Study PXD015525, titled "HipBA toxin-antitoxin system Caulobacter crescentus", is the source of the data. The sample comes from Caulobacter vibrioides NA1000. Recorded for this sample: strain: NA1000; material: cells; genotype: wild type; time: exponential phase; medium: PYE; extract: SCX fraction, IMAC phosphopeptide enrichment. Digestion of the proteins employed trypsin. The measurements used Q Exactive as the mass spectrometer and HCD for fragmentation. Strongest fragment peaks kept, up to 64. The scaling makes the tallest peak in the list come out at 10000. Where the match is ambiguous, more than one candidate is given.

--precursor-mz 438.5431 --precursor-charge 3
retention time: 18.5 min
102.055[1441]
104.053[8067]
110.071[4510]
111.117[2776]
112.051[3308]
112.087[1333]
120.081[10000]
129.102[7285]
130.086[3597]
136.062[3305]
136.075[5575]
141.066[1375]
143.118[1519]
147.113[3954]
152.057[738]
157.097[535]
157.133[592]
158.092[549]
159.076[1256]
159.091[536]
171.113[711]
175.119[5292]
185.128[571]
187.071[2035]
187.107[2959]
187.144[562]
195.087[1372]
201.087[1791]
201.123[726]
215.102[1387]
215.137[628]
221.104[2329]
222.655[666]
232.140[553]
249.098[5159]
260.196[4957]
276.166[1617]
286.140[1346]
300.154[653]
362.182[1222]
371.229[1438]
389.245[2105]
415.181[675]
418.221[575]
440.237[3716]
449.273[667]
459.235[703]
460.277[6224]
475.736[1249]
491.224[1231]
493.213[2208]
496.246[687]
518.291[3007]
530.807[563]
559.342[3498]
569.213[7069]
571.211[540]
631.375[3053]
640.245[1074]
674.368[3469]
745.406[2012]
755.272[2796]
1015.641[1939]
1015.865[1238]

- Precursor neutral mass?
  M = (m/z − 1.00728) × 3 = 1312.607 Da.

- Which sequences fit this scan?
  HGEGGMADVAELK
Match probability: 0.99

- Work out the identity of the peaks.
  immonium E at 102.055, immonium M at 104.053, immonium H at 110.071, y(1)-H2O at 129.102, y(1)-NH3 at 130.086, y(1) at 147.113, b(2) at 195.087, y(2) at 260.196, int(ADV) at 286.140, int(VAE) at 300.154, y(3)-H2O at 371.229, y(3) at 389.245, int(DVAE) at 415.181, y(4) at 460.277, y(5) at 559.342, b(6) at 569.213, b(7) at 640.245, y(6) at 674.368, y(7) at 745.406, b(8) at 755.272

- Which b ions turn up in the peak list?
  b2, b6, b7 and b8.

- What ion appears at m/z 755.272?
  m/z 755.272 is assigned as b(8), that is, the first 8 residues (HGEGGMAD), charge 1+.

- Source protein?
  Adenosine 5'-monophosphoramidase (CCNA_02555, A0A0H3CAT7), residues 122 to 134.

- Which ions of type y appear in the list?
  y1, y2, y3, y4, y5, y6 and y7.